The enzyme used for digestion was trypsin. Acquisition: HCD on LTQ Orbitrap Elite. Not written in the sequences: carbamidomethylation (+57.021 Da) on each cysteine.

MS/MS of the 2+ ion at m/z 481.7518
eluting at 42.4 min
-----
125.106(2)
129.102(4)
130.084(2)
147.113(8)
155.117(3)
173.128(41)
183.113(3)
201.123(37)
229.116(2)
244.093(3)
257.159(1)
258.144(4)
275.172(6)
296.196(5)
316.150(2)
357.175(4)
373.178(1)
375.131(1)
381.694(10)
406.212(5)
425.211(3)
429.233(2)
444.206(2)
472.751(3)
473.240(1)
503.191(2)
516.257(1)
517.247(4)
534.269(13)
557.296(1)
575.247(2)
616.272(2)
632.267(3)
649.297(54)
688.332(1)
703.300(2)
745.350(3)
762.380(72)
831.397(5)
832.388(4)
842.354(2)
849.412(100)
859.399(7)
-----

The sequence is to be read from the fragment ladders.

A neutral mass of 961.489 Da follows from the precursor at m/z 481.7518 with charge 2+.

y ladder, starting at 19.018 for water plus a proton, read from the C-terminus:
y1 147.113: +128.095 = K
y2 275.172: +128.059 = Q
y3 406.212: +131.040 = M
y4 534.269: +128.057 = Q
y5 649.297: +115.028 = D
y6 762.380: +113.083 = L/I
y7 849.412: +87.032 = S
From the end of the y ladder to the whole peptide (MH+): 113.08 = L/I

From the N-terminus, the b series, with one proton (1.007) as its origin:
b2 201.123: +200.116 = a gap that may be L/I + S, or T + V (this step gives no order)
b4 429.233: +228.110 = a gap that may be D + L/I, or E + V, or M + P (this step gives no order)
b5 557.296: +128.063 = Q
b6 688.332: +131.036 = M
From the end of the b ladder to the whole peptide (MH+, less water): 256.15 = a gap that may be K + Q (this step gives no order)

The peptide LSIDQMQK is the match, with a theoretical mass of 961.490 Da. The mass differences alone cannot distinguish L from I.

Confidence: high
Fragment ions: 849.41: y7, 762.38: y6, 649.30: y5, 173.13: a2, 201.12: b2, 534.27: y4, 381.69: y6²⁺, 147.11: y1, 275.17: y2, 296.20: b3-H2O, 406.21: y3, 831.40: y7-H2O, 832.39: y7-NH3, 258.14: y2-NH3, 517.25: y4-NH3, 129.10: y1-H2O, 357.18: internal IDQ, 183.11: b2-H2O, 425.21: y7²⁺, 632.27: y5-NH3, 745.35: y6-NH3, 472.75: precursor-H2O²⁺, 244.09: internal DQ, 130.08: y1-NH3, 429.23: b4, 503.19: internal DQMQ, 316.15: y5-H2O²⁺, 444.21: internal SIDQ, 229.12: internal ID, 373.18: y6-NH3²⁺, 375.13: internal DQM, 516.26: y4-H2O, 557.30: b5, 688.33: b6, 473.24: precursor-NH3²⁺, 257.16: y2-H2O